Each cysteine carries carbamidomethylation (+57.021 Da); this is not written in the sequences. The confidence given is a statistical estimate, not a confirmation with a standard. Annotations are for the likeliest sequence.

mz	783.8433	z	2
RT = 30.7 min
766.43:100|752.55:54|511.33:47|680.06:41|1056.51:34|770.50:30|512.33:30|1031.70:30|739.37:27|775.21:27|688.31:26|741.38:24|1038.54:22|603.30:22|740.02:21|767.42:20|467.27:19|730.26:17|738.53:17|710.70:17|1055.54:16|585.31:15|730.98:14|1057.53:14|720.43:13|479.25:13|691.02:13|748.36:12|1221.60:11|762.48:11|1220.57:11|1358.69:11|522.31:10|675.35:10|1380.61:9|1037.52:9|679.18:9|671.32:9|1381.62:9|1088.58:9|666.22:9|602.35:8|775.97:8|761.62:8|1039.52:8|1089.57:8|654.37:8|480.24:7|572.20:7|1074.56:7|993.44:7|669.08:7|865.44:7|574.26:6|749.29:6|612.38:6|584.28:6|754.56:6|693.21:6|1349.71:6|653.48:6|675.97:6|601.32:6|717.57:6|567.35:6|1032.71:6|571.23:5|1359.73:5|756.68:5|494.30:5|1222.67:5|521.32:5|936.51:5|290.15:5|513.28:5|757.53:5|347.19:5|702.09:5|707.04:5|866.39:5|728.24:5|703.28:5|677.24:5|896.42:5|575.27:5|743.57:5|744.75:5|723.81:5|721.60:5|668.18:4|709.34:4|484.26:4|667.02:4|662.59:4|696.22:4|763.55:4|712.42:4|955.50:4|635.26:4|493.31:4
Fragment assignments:
- y7, 671.32
- y9, 865.44
- b8, 896.42
- b14++, 739.37
- b7-H2O, 741.38
- y13++ or b13++, 691.02
- y12 or b12, 1220.57
- y13 or b13, 1380.61
Leading candidate: DACQVQGHPGGLCPA (60%)

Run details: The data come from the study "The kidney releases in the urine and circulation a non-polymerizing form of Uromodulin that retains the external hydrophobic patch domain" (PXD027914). The sample derives from Homo sapiens. The sample: method: Orbitrap Fusion Lumos, chymotrypsin digest, CID. Enzymatic digestion was performed using chymotrypsin. Peptides were fragmented with CID. Fragment masses are of low resolution, good to about 0.5 m/z.